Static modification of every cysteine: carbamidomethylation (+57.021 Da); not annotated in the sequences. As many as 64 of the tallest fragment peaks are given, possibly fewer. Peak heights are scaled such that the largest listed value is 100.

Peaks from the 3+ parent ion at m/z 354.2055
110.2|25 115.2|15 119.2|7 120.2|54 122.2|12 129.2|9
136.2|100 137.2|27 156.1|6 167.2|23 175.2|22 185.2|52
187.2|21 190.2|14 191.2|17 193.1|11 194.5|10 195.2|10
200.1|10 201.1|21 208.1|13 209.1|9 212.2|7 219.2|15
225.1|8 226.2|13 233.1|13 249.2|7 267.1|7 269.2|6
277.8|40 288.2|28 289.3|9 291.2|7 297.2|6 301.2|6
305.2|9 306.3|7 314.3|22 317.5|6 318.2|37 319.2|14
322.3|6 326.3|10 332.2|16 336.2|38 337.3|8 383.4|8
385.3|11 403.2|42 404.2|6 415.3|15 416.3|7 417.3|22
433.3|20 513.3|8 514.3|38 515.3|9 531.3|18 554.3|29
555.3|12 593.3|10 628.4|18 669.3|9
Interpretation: K[Label:13C(6)15N(2)]AQPPQAFR[Label:13C(6)15N(4)] (99%)
Calculated monoisotopic mass: 1059.5944 Da
From protein: AT-rich interactive domain-containing protein 3A (ARID3A, Q99856)
Residues: 176-184
Species: Homo sapiens
Residues whose order the peaks leave open: K1-Q3
Explained peaks:
imm(F) 120.2
y1 185.2
b2-H2O 190.2
b2-NH3 191.2
b2 or b4-H2O 2+ 208.1
b3-H2O 318.2
y2 332.2
b3 336.2
y3 403.2
y3 isotope 404.2
b4-H2O 415.3
b4 433.3
y4 531.3
y5 628.4

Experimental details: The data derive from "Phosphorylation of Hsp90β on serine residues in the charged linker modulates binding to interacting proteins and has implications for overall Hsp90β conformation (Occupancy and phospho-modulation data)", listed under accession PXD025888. The analysed material came from Homo sapiens. The experiment used Orbitrap Fusion as its mass spectrometer. Fragments were measured at unit resolution, so match them within 0.5 m/z.